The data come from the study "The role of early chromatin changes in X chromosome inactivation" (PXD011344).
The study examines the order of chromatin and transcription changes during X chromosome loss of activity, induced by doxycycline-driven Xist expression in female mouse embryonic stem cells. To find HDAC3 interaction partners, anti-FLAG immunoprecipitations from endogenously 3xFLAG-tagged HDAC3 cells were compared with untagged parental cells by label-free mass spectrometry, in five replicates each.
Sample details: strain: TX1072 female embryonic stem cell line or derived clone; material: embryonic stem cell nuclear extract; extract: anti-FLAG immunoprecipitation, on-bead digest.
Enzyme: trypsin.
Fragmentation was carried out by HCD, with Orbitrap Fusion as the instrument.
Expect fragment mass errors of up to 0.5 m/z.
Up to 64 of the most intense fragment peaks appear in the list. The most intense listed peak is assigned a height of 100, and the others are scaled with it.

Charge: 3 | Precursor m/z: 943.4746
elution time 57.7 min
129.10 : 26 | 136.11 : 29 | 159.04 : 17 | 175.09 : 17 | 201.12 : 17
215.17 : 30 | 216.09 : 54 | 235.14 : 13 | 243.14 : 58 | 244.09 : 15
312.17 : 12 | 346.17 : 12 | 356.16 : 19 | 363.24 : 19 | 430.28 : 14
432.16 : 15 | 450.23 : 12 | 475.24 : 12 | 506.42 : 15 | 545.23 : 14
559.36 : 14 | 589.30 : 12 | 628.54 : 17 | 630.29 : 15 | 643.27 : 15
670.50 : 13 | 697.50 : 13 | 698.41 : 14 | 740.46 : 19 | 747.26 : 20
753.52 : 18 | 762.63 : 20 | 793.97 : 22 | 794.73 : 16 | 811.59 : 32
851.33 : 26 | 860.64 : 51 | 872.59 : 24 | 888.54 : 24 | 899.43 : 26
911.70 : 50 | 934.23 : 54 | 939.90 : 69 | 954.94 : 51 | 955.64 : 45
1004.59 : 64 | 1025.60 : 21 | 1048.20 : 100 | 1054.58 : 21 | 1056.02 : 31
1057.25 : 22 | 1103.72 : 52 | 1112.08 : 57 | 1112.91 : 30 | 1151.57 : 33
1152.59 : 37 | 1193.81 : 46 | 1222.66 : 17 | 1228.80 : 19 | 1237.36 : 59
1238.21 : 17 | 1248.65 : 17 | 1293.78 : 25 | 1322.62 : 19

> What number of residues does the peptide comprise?
25 residues in total.

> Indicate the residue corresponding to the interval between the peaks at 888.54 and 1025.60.
The observed gap, 137.06, agrees with the residue mass of histidine (H), 137.06.

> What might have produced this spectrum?
LELSYQSVSAENLQLQHSLESSTHK (prob. 0.99)

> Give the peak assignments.
129.10	y1-H2O
136.11	imm Y
215.17	a2
243.14	b2
356.16	b3
559.36	y5
811.59	y14++
888.54	y8
911.70	y16++
954.94	y17++
1004.59	y18++
1025.60	y9
1048.20	y19++
1112.08	y20++
1193.81	y21++
1222.66	b22++
1237.36	y22++
1248.65	y11-H2O
1293.78	y23++

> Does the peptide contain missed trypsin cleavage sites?
It has none.